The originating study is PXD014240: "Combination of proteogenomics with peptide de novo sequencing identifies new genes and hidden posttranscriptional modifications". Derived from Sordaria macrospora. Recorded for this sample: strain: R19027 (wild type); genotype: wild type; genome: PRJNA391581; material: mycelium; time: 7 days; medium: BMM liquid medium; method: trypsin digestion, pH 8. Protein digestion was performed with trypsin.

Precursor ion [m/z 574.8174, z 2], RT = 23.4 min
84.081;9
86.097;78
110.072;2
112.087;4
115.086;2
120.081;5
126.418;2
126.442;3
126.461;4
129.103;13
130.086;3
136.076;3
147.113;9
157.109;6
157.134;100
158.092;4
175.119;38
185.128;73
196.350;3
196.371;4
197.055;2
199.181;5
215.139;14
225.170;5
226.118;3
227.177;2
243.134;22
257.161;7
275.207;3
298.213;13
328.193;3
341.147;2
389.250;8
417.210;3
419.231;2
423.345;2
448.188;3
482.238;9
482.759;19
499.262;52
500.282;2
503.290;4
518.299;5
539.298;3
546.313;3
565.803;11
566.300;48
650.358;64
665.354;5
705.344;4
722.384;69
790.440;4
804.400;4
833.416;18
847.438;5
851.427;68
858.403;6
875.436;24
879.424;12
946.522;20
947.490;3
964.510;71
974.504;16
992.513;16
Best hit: AILEGFENKK
Match confidence: 99%
PTMs: none
Molecular formula: C52H85N13O16
Error: -3.0 ppm
Matched intensity: 60%
Bonds covered: 8 of 9
Observed mass: 1147.620 Da
Order taken from the database: G5-F6
Assigned peaks: 147.113 (y1); 275.207 (y2); 389.250 (y3); 518.299 (y4); 722.384 (y6); 851.427 (y7); 964.510 (y8); 482.759 (y8++); 539.298 (y9++); 185.128 (b2); 298.213 (b3); 129.103 (y1-H2O); 130.086 (y1-NH3); 500.282 (y4-H2O); 833.416 (y7-H2O); 417.210 (y7-H2O++); 947.490 (y8-NH3); 157.134 (a2); 199.181 (int. IL-CO); 215.139 (int. LE-CO); 227.177 (int. IL); 243.134 (int. LE); 84.081 (immonium K-NH3); 86.097 (immonium L/I); 120.081 (immonium F)